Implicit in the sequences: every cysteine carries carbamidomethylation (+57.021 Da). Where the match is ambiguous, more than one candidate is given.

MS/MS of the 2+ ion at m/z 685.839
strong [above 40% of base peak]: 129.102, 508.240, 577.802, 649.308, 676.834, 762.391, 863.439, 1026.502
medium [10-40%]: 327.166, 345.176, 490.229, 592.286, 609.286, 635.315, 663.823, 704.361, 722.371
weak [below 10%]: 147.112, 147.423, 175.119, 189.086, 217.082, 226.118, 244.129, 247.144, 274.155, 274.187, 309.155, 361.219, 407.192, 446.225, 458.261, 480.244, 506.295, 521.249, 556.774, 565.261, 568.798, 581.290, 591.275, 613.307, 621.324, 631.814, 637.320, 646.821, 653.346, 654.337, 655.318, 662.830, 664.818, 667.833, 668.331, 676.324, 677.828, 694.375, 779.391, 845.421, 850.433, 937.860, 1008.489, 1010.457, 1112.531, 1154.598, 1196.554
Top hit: TDKYTLGACSVR (prob. 99%)
Theoretical neutral mass: 1369.6660 Da; Neutral mass: 1369.663 Da; Residues the ladder does not order: none
Fragment annotation:
175.119  y1+
189.086  a2+
217.082  b2+
244.129  int. DK
274.187  y2+
327.166  b3-H2O+
345.176  b3+
361.219  y3+
407.192  int. DKY
480.244  a4+
490.229  b4-H2O+
506.295  int. KYTL
508.240  b4+
521.249  y4+
568.798  y10-H2O++
577.802  y10++
581.290  a5+
591.275  b5-H2O+
592.286  y5+
609.286  b5+
635.315  y11++
649.308  y6+
676.834  prec-H2O++
694.375  a6+
704.361  b6-H2O+
722.371  b6+
762.391  y7+
779.391  b7+
845.421  y8-H2O+
850.433  b8+
863.439  y8+
1008.489  y9-H2O+
1010.457  b9+
1026.502  y9+
1154.598  y10+
1196.554  b11+

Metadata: The sample: run type: standard. The peptide ions were fragmented by HCD. Origin: chemical peptide synthesis.